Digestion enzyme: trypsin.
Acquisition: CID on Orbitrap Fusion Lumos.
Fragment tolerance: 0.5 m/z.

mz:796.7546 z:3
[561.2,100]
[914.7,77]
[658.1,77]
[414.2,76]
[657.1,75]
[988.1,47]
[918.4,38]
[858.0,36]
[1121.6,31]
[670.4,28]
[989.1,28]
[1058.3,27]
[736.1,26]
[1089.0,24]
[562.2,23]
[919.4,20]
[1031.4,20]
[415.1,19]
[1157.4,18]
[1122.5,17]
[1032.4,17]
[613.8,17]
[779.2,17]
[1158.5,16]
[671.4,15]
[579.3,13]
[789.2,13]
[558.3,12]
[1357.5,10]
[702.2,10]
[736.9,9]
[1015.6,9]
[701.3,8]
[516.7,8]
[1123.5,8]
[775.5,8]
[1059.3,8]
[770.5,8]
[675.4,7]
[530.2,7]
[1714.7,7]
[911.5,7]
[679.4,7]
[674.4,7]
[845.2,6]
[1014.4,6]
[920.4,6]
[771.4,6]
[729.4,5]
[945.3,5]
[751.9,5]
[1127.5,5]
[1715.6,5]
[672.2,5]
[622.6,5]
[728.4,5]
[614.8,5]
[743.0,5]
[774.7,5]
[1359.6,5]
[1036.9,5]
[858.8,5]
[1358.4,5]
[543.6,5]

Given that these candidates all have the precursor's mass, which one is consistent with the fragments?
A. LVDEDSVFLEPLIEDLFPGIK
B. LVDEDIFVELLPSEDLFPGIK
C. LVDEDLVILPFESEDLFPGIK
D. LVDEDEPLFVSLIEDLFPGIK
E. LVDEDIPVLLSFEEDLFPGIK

It is D, LVDEDEPLFVSLIEDLFPGIK. Number of matched b and y ions: 10 for A, 10 for B, 8 for C, 14 for D and 8 for E.

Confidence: high
Peaks accounted for: 414.2 -> y4; 415.1 -> y4 iso1; 516.7 -> y9(2+); 561.2 -> y5; 562.2 -> y5 iso1; 579.3 -> b10(2+); 613.8 -> b11-H2O(2+); 622.6 -> b11(2+); 670.4 -> b12-H2O(2+); 674.4 -> y6; 679.4 -> b12(2+); 701.3 -> b6; 736.1 -> b13(2+); 789.2 -> y7; 858.0 -> b15(2+); 911.5 -> b8; 914.7 -> b16(2+); 918.4 -> y8; 919.4 -> y8 iso1; 988.1 -> b17(2+); 1014.4 -> y9-NH3; 1031.4 -> y9 or y18(2+); 1036.9 -> b18(2+); 1058.3 -> b9; 1059.3 -> b9 iso1; 1089.0 -> y19(2+); 1121.6 -> b20(2+); 1127.5 -> y10-NH3; 1157.4 -> b10; 1158.5 -> b10 iso1; 1357.5 -> b12; 1358.4 -> b12 iso1; 1714.7 -> b15; 1715.6 -> b15 iso1